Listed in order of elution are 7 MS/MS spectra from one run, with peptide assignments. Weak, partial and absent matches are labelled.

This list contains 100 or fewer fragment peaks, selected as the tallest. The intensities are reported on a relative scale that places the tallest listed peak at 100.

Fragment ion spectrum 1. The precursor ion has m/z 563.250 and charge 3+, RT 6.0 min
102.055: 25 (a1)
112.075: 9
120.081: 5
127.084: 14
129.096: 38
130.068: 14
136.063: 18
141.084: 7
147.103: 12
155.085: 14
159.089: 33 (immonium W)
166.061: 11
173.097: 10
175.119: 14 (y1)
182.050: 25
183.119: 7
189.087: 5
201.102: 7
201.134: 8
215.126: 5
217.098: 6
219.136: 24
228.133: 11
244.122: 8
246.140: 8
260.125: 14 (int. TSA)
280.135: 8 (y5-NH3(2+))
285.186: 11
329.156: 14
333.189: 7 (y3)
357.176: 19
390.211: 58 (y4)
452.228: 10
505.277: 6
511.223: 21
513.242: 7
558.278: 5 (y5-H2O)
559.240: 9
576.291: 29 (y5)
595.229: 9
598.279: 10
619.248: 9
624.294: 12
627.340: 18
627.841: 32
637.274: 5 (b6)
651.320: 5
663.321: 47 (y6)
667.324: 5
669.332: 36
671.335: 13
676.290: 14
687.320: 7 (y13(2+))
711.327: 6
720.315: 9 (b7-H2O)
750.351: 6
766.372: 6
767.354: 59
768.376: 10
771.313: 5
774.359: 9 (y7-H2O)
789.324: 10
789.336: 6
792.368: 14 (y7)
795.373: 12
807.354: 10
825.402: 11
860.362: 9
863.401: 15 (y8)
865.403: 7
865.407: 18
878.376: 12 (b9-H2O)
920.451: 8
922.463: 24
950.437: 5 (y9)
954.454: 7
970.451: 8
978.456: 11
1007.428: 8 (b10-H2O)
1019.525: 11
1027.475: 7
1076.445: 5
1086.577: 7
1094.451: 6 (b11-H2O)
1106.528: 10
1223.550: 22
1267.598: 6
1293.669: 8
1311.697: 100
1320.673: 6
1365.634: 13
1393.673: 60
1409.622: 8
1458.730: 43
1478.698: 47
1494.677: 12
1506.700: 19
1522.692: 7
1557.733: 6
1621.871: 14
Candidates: {"ENAGHQTSAESWGTGR": "99%"}

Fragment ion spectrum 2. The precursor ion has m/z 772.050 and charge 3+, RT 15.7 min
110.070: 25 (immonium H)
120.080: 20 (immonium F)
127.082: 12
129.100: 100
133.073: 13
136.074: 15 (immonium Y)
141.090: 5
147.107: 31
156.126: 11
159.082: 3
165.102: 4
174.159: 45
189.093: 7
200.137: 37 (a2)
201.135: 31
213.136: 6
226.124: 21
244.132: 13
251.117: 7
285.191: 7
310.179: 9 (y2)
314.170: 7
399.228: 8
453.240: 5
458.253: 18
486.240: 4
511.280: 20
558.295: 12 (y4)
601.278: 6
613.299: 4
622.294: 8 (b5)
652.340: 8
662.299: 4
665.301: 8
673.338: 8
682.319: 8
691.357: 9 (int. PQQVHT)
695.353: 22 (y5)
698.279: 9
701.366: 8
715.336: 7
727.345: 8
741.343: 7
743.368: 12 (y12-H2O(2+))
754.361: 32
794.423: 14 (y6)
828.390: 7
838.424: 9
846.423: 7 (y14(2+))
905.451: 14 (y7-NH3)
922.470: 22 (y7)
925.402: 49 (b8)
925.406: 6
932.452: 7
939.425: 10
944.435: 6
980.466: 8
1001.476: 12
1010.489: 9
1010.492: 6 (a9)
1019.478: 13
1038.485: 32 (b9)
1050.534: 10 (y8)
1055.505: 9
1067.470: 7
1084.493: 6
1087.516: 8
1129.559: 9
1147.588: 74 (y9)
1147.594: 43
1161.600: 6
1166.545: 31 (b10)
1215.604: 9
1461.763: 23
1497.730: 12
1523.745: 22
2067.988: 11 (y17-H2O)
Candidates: {"NIQEHTSDLQPQQVHTFYK isolated at M+1": "99%"}

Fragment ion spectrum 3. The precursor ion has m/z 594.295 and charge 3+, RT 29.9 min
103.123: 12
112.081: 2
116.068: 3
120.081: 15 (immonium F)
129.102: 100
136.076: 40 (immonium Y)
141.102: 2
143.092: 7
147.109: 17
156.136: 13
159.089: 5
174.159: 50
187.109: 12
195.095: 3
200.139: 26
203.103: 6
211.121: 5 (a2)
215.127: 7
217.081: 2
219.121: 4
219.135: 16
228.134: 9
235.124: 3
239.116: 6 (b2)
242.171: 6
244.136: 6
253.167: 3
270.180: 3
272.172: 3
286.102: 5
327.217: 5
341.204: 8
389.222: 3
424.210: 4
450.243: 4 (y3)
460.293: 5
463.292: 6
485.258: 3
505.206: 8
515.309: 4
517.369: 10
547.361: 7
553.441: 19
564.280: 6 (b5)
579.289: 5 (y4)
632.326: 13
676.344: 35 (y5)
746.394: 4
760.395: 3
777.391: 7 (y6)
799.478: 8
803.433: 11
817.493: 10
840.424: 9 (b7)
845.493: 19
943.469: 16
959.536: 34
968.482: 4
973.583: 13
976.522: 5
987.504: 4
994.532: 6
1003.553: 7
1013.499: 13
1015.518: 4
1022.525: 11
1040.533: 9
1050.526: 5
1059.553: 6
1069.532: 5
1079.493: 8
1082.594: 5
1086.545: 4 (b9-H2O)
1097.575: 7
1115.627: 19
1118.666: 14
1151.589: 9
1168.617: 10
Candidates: {"THPVEIYYTPEFQR isolated at M+1": "85%"}

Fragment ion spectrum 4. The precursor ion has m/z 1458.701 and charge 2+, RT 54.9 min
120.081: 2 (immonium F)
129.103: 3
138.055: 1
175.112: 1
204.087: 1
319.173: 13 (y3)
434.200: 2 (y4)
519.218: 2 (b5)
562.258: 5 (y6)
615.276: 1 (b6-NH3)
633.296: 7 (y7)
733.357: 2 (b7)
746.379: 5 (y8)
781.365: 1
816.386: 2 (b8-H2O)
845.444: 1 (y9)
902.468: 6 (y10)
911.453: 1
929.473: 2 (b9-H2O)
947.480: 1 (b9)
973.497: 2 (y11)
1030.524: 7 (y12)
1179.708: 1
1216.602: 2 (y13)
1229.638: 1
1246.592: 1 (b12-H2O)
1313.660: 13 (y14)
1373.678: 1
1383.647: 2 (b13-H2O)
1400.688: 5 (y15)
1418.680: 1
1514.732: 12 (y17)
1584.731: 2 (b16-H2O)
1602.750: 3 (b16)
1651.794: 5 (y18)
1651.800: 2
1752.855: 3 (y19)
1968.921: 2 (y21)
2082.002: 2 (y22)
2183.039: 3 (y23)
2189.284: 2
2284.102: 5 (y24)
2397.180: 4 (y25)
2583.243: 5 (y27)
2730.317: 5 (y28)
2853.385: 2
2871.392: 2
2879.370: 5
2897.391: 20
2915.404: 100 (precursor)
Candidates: {"NAFGELTTLSETHGGSPWGAGVIAGADGSR isolated at M+1": "99%"}

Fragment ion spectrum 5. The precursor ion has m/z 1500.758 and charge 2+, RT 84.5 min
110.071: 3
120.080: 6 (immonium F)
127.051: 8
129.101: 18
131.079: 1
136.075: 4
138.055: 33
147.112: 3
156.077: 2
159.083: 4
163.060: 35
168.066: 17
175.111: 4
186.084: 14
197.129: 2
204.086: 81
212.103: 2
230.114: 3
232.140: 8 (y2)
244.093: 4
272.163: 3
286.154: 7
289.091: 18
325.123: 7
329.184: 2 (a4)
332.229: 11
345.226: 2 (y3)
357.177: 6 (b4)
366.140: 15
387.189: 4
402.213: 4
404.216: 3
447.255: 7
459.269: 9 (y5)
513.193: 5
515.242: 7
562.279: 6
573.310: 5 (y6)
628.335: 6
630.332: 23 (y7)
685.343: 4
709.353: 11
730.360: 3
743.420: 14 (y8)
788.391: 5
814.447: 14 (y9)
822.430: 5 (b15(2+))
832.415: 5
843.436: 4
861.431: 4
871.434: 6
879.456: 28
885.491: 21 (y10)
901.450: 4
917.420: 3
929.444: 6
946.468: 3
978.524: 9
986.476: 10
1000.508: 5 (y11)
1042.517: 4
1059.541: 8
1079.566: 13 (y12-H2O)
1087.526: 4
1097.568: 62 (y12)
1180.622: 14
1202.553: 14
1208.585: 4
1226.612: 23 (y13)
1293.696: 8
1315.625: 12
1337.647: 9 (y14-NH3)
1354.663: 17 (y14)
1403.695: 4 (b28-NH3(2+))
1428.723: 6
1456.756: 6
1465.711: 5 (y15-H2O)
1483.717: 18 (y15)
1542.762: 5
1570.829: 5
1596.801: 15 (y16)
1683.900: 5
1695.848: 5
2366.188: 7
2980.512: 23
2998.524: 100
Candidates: {"GAIDELGFKLEDLLEQEPDAALGNGGLGR isolated at M+3": "98%"}

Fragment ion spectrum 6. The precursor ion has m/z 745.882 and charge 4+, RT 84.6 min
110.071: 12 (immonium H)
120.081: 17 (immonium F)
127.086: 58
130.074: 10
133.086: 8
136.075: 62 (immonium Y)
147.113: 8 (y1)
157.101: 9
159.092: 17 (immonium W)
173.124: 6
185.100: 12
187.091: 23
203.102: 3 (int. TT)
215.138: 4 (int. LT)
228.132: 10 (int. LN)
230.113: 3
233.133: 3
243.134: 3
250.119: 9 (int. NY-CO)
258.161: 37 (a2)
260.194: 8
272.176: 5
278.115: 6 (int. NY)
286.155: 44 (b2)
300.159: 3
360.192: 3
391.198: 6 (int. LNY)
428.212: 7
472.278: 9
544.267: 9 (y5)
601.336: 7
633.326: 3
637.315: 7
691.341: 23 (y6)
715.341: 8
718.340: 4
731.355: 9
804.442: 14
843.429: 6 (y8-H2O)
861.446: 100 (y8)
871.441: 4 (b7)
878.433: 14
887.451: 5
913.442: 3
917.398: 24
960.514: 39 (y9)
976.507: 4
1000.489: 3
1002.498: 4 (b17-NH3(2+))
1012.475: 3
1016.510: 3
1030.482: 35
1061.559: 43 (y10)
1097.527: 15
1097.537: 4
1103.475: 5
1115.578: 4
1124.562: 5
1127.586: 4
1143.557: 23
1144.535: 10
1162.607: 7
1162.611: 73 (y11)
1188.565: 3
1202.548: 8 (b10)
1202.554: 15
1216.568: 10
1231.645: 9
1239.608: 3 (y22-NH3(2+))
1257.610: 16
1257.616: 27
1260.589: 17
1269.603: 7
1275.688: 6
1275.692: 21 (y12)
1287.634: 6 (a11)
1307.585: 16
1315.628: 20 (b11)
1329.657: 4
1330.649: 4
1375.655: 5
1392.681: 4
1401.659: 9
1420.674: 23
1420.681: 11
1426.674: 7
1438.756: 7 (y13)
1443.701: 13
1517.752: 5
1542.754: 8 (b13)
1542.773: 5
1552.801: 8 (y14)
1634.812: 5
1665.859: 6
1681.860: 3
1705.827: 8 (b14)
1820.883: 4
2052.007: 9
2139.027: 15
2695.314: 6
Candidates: {"VWLSFTHDTDILNYLTTVGLFD(-18.01)DGKK": "35%", "VWLSFTHDTDILNYLTTVGLFDD(-18.01)GKK": "35%"}

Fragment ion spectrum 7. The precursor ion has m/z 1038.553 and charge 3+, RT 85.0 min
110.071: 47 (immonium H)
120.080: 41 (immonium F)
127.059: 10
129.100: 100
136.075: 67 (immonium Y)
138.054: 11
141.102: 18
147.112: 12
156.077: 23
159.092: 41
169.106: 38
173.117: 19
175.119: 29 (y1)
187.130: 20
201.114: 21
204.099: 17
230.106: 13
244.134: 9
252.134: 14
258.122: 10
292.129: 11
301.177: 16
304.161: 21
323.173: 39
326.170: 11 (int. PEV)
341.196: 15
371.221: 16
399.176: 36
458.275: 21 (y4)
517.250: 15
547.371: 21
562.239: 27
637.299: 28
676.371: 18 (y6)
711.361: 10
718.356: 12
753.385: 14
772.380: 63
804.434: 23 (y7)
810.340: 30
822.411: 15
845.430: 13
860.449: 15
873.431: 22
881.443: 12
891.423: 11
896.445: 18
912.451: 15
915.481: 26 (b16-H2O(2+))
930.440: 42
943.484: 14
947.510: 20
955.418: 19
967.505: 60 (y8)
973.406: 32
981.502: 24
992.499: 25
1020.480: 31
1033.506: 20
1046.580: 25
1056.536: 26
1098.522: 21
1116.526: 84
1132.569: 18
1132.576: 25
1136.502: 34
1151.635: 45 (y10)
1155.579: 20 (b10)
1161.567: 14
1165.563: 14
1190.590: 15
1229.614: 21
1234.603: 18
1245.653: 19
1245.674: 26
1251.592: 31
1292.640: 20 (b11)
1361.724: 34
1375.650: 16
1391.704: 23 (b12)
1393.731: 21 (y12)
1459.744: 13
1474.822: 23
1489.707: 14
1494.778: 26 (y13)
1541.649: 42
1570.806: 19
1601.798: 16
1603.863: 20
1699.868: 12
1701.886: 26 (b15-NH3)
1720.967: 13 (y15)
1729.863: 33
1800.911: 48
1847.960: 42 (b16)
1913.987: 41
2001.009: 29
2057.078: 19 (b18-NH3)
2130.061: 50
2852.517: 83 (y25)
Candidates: {"MKPEVEQELAHVLLTELLAYQFASPVR isolated at M+2": "90%", "MKPEVEQ(+0.98)ELAHVLLTELLAYQFASPVR isolated at M+1": "5%"}

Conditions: Protein cleavage by trypsin.